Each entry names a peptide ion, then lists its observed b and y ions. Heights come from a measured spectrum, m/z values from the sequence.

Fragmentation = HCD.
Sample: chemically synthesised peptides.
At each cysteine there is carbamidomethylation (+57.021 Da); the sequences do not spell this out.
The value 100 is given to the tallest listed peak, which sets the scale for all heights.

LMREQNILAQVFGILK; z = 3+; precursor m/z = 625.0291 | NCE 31
147.113 ... 40 <y(1)>
201.120 ... 26 <b(3) 2+>
245.132 ... 9 <b(2)>
260.197 ... 43 <y(2)>
386.692 ... 36 <b(6) 2+>
430.302 ... 13 <y(4)>
443.234 ... 15 <b(7) 2+>
577.371 ... 42 <y(5)>
676.439 ... 36 <y(6)>
772.377 ... 83 <b(6)>
804.498 ... 39 <y(7)>
875.535 ... 100 <y(8)>
885.461 ... 73 <b(7)>
988.619 ... 57 <y(9)>
998.545 ... 9 <b(8)>

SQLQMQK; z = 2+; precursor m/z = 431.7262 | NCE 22
147.113 ... 10 <y(1)>
216.098 ... 60 <b(2)>
275.171 ... 4 <y(2)>
324.181 ... 1 <y(5) 2+>
329.182 ... 9 <b(3)>
388.210 ... 4 <y(6) 2+>
406.212 ... 13 <y(3)>
457.241 ... 4 <b(4)>
534.270 ... 23 <y(4)>
588.281 ... 3 <b(5)>
647.354 ... 100 <y(5)>
716.340 ... 3 <b(6)>
775.413 ... 1 <y(6)>

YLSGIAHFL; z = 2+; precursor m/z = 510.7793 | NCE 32
132.102 ... 2 <y(1)>
277.155 ... 36 <b(2)>
279.170 ... 11 <y(2)>
300.679 ... 1 <y(5) 2+>
329.190 ... 5 <y(6) 2+>
364.187 ... 3 <b(3)>
416.229 ... 66 <y(3)>
445.232 ... 1 <b(8) 2+>
487.266 ... 27 <y(4)>
534.292 ... 1 <b(5)>
600.350 ... 5 <y(5)>
657.372 ... 16 <y(6)>
742.388 ... 1 <b(7)>
744.404 ... 100 <y(7)>
857.488 ... 14 <y(8)>

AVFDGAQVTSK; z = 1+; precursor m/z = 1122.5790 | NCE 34
147.113 ... 15 <y(1)>
171.113 ... 33 <b(2)>
234.145 ... 36 <y(2)>
318.181 ... 12 <b(3)>
335.193 ... 90 <y(3)>
433.208 ... 25 <b(4)>
434.261 ... 81 <y(4)>
490.230 ... 38 <b(5)>
561.267 ... 100 <b(6)>
562.320 ... 51 <y(5)>
633.357 ... 22 <y(6)>
689.325 ... 84 <b(7)>
690.378 ... 81 <y(7)>
788.394 ... 43 <b(8)>
805.405 ... 29 <y(8)>
952.473 ... 47 <y(9)>

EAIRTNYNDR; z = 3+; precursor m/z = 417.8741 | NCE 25
175.119 ... 27 <y(1)>
201.087 ... 3 <b(2)>
284.130 ... 11 <y(4) 2+>
290.146 ... 46 <y(2)>
404.189 ... 100 <y(3)>
469.726 ... 93 <y(7) 2+>
526.268 ... 78 <y(8) 2+>
561.786 ... 35 <y(9) 2+>
567.252 ... 70 <y(4)>
571.320 ... 2 <b(5)>
681.295 ... 9 <y(5)>
782.343 ... 11 <y(6)>

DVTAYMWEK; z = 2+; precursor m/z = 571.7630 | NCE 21
147.113 ... 3 <y(1)>
215.103 ... 37 <b(2)>
276.155 ... 2 <y(2)>
316.150 ... 12 <b(3)>
378.673 ... 1 <y(5) 2+>
387.187 ... 5 <b(4)>
462.235 ... 5 <y(3)>
464.715 ... 26 <y(7) 2+>
514.250 ... 1 <y(8) 2+>
550.251 ... 3 <b(5)>
593.275 ... 10 <y(4)>
681.291 ... 2 <b(6)>
756.339 ... 35 <y(5)>
827.376 ... 28 <y(6)>
867.371 ... 1 <b(7)>
928.423 ... 100 <y(7)>
996.413 ... 1 <b(8)>

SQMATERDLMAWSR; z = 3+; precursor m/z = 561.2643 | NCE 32
175.119 ... 8 <y(1)>
216.098 ... 34 <b(2)>
262.151 ... 2 <y(2)>
347.138 ... 3 <b(3)>
448.230 ... 7 <y(3)>
517.764 ... 6 <y(8) 2+>
519.267 ... 10 <y(4)>
582.285 ... 4 <y(9) 2+>
632.809 ... 19 <y(10) 2+>
650.308 ... 6 <y(5)>
668.327 ... 46 <y(11) 2+>
733.848 ... 100 <y(12) 2+>
763.392 ... 4 <y(6)>
878.419 ... 3 <y(7)>
1032.478 ... 1 <b(9)>

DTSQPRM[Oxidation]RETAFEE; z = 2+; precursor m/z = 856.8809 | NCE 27
217.082 ... 4 <b(2)>
432.173 ... 2 <b(4)>
494.735 ... 4 <b(8) 2+>
559.256 ... 6 <b(9) 2+>
609.780 ... 5 <b(10) 2+>
641.298 ... 5 <y(10) 2+>
685.326 ... 10 <b(6)>
705.328 ... 3 <y(11) 2+>
718.833 ... 3 <b(12) 2+>
748.844 ... 2 <y(12) 2+>
783.354 ... 26 <b(13) 2+>
799.367 ... 100 <y(13) 2+>

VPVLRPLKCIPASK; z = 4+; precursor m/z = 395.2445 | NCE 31
147.113 ... 38 <y(1)>
197.128 ... 22 <b(2)>
201.621 ... 15 <y(4) 2+>
234.145 ... 33 <y(2)>
305.182 ... 14 <y(3)>
306.181 ... 2 <y(8) 3+>
338.178 ... 4 <y(6) 2+>
402.235 ... 100 <y(4)>
461.283 ... 8 <y(12) 3+>
493.634 ... 34 <y(13) 3+>
507.294 ... 2 <y(9) 2+>
515.319 ... 7 <y(5)>
532.326 ... 2 <b(9) 2+>
585.345 ... 7 <y(10) 2+>
641.887 ... 52 <y(11) 2+>
675.349 ... 19 <y(6)>
691.421 ... 43 <y(12) 2+>
1013.581 ... 2 <y(9)>

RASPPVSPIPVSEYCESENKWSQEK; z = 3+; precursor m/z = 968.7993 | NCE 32
147.113 ... 7 <y(1)>
206.619 ... 1 <b(4) 2+>
228.146 ... 2 <b(2)>
255.145 ... 7 <b(5) 2+>
276.155 ... 8 <y(2)>
315.178 ... 10 <b(3)>
348.195 ... 10 <b(7) 2+>
396.722 ... 18 <b(8) 2+>
404.214 ... 4 <y(3)>
412.230 ... 2 <b(4)>
453.264 ... 5 <b(9) 2+>
460.235 ... 2 <y(7) 2+>
491.246 ... 20 <y(4)>
501.790 ... 9 <b(10) 2+>
551.324 ... 3 <b(11) 2+>
568.273 ... 2 <y(9) 2+>
594.840 ... 1 <b(12) 2+>
608.352 ... 21 <b(6)>
632.794 ... 1 <y(10) 2+>
695.383 ... 47 <b(7)>
712.809 ... 5 <y(11) 2+>
792.436 ... 3 <b(8)>
794.341 ... 6 <y(12) 2+>
805.420 ... 6 <y(6)>
820.909 ... 1 <b(15) 2+>
858.862 ... 2 <y(13) 2+>
902.378 ... 7 <y(14) 2+>
905.520 ... 100 <b(9)>
919.463 ... 9 <y(7)>
993.467 ... 2 <b(18) 2+>
1000.439 ... 13 <y(16) 2+>
1048.506 ... 5 <y(8)>
1101.641 ... 9 <b(11)>
1135.538 ... 14 <y(9)>
1188.674 ... 3 <b(12)>
1207.576 ... 2 <b(21) 2+>
1264.580 ... 8 <y(10)>
1317.716 ... 10 <b(13)>
1424.611 ... 11 <y(11)>
1480.779 ... 3 <b(14)>
1587.674 ... 5 <y(12)>
1716.717 ... 2 <y(13)>
1769.853 ... 1 <b(16)>
1803.749 ... 3 <y(14)>
1999.870 ... 4 <y(16)>